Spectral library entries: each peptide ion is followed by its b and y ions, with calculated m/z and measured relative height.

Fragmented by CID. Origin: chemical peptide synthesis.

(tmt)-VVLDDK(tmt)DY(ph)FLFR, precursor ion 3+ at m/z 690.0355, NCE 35
322.187; 6 <y_2> / 329.239; 9 <b_1> / 428.307; 8 <b_2> /
435.271; 2 <y_3> / 470.702; 1 <y_6^2> / 541.391; 10 <b_3> /
564.855; 8 <b_6^2> / 582.340; 6 <y_4> / 622.369; 49 <b_7^2> /
649.331; 100 <y_7^2> / 656.418; 54 <b_4> / 706.844; 52 <y_8^2> /
743.883; 5 <b_8^2> / 764.358; 8 <y_9^2> / 771.445; 39 <b_5> /
817.418; 24 <b_9^2> / 820.900; 6 <y_10^2> / 825.370; 32 <y_5> /
870.434; 23 <y_11^2> / 873.960; 34 <b_10^2> / 940.396; 6 <y_6> /
947.494; 24 <b_11^2>

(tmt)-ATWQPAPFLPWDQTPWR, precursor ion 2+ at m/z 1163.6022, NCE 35
402.255; 14 <b_2> / 458.251; 8 <y_3> / 543.262; 3 <y_8^2> /
559.299; 5 <y_4> / 588.334; 26 <b_3> / 599.804; 3 <y_9^2> /
673.338; 4 <y_10^2> / 687.357; 50 <y_5> / 716.393; 100 <b_4> /
757.383; 4 <y_12^2> / 802.384; 5 <y_6> / 805.909; 3 <y_13^2> /
813.446; 8 <b_5> / 869.939; 3 <y_14^2> / 884.483; 41 <b_6> /
962.978; 3 <y_15^2> / 981.536; 3 <b_7> / 988.464; 4 <y_7> /
1013.502; 1 <y_16^2> / 1085.516; 72 <y_8> / 1128.604; 18 <b_8> /
1198.600; 14 <y_9> / 1241.688; 34 <b_9> / 1345.669; 3 <y_10> /
1442.722; 46 <y_11> / 1513.759; 7 <y_12> / 1524.820; 3 <b_11> /
1610.811; 86 <y_13> / 1639.847; 22 <b_12> / 1738.870; 4 <y_14> /
1767.906; 3 <b_13> / 1868.953; 4 <b_14> / 1924.949; 5 <y_15>

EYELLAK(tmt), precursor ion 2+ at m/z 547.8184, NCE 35
293.113; 2 <b_2> / 376.276; 50 <y_1> / 401.765; 2 <y_5^2> /
422.156; 6 <b_3> / 447.313; 100 <y_2> / 535.240; 11 <b_4> /
560.397; 32 <y_3> / 648.324; 40 <b_5> / 673.481; 10 <y_4> /
719.361; 21 <b_6> / 802.524; 3 <y_5>

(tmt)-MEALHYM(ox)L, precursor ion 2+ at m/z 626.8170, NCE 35
279.137; 6 <y_2> / 406.220; 47 <b_5^2> / 442.201; 14 <y_3> /
487.752; 46 <b_6^2> / 490.253; 4 <b_2> / 561.290; 100 <b_3> /
579.260; 9 <y_4> / 674.374; 30 <b_4> / 692.344; 1 <y_5> /
763.381; 2 <y_6> / 811.433; 40 <b_5> / 974.497; 14 <b_6>

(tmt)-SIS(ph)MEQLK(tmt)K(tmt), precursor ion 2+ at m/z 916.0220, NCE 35
317.202; 27 <b_1> / 376.276; 100 <y_1> / 430.286; 44 <b_2> /
487.842; 12 <y_4^2> / 552.363; 2 <y_5^2> / 597.285; 12 <b_3> /
617.883; 23 <y_6^2> / 701.383; 17 <y_7^2> / 728.325; 84 <b_4> /
733.534; 60 <y_2> / 757.924; 47 <y_8^2> / 846.618; 39 <y_3> /
857.368; 42 <b_5> / 974.676; 67 <y_4> / 985.426; 12 <b_6> /
1098.510; 13 <b_7> / 1103.719; 36 <y_5> / 1234.759; 78 <y_6> /
1401.758; 17 <y_7> / 1455.768; 24 <b_8> / 1514.842; 3 <y_8>

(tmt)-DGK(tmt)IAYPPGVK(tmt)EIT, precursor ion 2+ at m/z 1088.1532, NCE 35
345.197; 14 <b_1> / 708.919; 2 <y_11^2> / 719.450; 6 <y_4> /
759.477; 17 <b_3> / 818.518; 3 <y_5> / 872.561; 66 <b_4> /
875.540; 10 <y_6> / 887.548; 2 <y_12^2> / 907.561; 16 <b_11^2> /
916.058; 100 <y_13^2> / 943.598; 43 <b_5> / 972.082; 40 <b_12^2> /
972.593; 37 <y_7> / 1028.624; 53 <b_13^2> / 1069.646; 83 <y_8> /
1106.661; 59 <b_6> / 1203.714; 2 <b_7> / 1232.709; 17 <y_9> /
1303.746; 15 <y_10> / 1357.788; 1 <b_9> / 1416.830; 7 <y_11> /
1456.856; 6 <b_10> / 1831.109; 3 <y_13>

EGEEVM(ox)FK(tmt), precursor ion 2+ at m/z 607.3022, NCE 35
187.071; 4 <b_2> / 316.114; 4 <b_3> / 376.276; 65 <y_1> /
385.228; 11 <y_4^2> / 445.157; 7 <b_4> / 449.749; 2 <y_5^2> /
514.270; 10 <y_6^2> / 523.344; 66 <y_2> / 542.781; 6 <y_7^2> /
544.225; 23 <b_5> / 670.380; 100 <y_3> / 691.260; 9 <b_6> /
769.448; 20 <y_4> / 838.329; 13 <b_7> / 898.491; 4 <y_5>